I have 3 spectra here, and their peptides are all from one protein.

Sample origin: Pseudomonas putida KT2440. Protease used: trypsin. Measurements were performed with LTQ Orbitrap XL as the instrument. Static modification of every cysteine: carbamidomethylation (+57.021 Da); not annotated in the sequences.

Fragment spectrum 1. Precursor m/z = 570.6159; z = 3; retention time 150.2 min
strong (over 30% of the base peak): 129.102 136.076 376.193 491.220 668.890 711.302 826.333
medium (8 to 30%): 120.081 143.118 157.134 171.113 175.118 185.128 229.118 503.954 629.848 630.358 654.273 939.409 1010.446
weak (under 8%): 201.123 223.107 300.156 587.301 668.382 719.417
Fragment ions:
175.118	y1 +R
376.193	y3 +SN
491.220	y4 +D
654.273	y5 +Y
711.302	y6 +G
826.333	y7 +D
939.409	y8 +L
1010.446	y9 +A
171.113	b2 +VA
587.301	b6
143.118	a2
157.134	internal AL-CO
185.128	internal AL
201.123	internal SI
229.118	internal LD
300.156	internal ALD
136.076	Imm-Y
Call: VALDTSIALDGYDSNR
P(correct): 0.99

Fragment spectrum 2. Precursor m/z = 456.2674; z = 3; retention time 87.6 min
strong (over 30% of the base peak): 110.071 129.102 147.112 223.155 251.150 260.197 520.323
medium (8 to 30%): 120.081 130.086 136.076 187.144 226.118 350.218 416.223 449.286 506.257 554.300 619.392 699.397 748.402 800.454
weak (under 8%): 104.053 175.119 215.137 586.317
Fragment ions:
147.112	y1 +K
260.197	y2 +L
748.402	y6
251.150	b2 +HI
350.218	b3 +V
449.286	b4 +V
520.323	b5 +A
619.392	b6 +V
554.300	b10^2+
129.102	y1-H2O
130.086	y1-NH3
223.155	a2
104.053	Imm-M
110.071	Imm-H
Call: HIVVAVNKMDLK
P(correct): 0.99

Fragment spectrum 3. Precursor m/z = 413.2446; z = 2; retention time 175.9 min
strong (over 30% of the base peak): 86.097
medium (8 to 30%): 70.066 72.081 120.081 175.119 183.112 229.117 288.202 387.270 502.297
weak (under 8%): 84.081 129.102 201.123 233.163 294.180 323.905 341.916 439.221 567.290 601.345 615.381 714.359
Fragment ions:
175.119	y1 +R
288.202	y2 +L
387.270	y3 +V
502.297	y4 +D
615.381	y5 +L
439.221	b4
183.112	a2
201.123	internal LD-CO
229.117	internal LD
72.081	Imm-V
86.097	Imm-L/I
Call: (pyro)-QVLDVLR
P(correct): 0.85
Other contenders: (pyro)-QVLDVIR [0.10]
The sequence fits with Ile and with Leu.

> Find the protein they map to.
Sulfate adenylyltransferase subunit 1 (cysNC, Q88NA8).

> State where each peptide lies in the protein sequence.
HIVVAVNKMDLK (159-170), VALDTSIALDGYDSNR (396-411), QVLDVLR (622-628).

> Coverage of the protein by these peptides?
Residue count: 35 covered of 633 total (6%).